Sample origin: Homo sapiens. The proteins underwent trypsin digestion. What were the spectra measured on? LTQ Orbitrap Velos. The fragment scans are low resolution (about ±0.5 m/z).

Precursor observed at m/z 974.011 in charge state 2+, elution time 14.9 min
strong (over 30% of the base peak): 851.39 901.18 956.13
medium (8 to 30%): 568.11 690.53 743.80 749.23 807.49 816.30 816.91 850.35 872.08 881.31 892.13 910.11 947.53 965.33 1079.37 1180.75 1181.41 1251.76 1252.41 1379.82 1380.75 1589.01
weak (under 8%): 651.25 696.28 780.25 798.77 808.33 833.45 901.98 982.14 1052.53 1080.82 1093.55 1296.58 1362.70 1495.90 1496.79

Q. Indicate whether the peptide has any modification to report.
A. No, there is none to report.

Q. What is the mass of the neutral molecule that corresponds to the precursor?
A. 1946.007 Da; that is (m/z − 1.00728) times 2.

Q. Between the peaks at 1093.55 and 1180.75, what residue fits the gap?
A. The distance between the peaks is 87.20, which fits the residue mass of serine (S), 87.03.

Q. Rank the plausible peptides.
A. SVEHDKASKDAKYELVK
Certainty: near certain, 99%

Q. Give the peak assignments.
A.
568.11	b5
651.25	y5
690.53	y12^2+
696.28	b6
749.23	b7-H2O
807.49	y14-H2O^2+
816.91	y14^2+
833.45	y7-NH3
850.35	y7
851.39	b15^2+
872.08	y15-H2O^2+
881.31	y15^2+
901.18	b16^2+
947.53	y8-H2O
1079.37	b10-H2O
1093.55	y9
1180.75	y10
1251.76	y11
1296.58	b12
1362.70	y12-NH3
1379.82	y12
1380.75	y12 M+1
1589.01	b14

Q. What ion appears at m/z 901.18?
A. Ion b16^2+ is the peak at m/z 901.18: the first 16 residues (SVEHDKASKDAKYELV), charge 2+.